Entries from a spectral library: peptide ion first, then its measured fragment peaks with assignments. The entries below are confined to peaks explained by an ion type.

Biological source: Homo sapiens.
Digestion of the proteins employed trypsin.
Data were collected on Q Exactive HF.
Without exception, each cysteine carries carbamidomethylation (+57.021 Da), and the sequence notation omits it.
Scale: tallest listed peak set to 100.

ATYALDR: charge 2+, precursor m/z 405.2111
129.113	4	imm R
136.076	100	imm Y
145.097	45	a2
173.092	23	b2
175.119	70	y1
207.113	21	YA-CO internal
235.107	13	YA internal
237.123	23	TY-CO internal
247.109	5	TY-H2O internal
265.118	3	TY internal
290.146	13	y2
318.143	5	b3-H2O
336.157	4	b3
403.230	32	y3
474.267	95	y4
637.330	91	y5
738.380	11	y6
How sure: very strong

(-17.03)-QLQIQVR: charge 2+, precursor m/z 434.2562
175.119	57	y1
197.128	97	a2
214.156	11	LQ-CO internal
225.124	31	b2
242.150	22	LQ internal
274.187	40	y2
353.181	72	b3
402.246	100	y3
515.330	88	y4
626.364	27	y5-NH3
643.394	16	y5
How sure: very strong

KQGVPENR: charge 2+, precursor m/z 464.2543
175.119	14	y1
239.152	11	b2-H2O
240.134	19	b2-NH3
257.163	10	b2
285.156	11	QGV internal
289.162	25	y2
391.200	10	y7-H2O++
455.743	11	p-NH3++
498.235	20	y4-NH3
515.255	56	y4
671.346	100	y6
781.392	10	y7-H2O
799.410	58	y7
How sure: very strong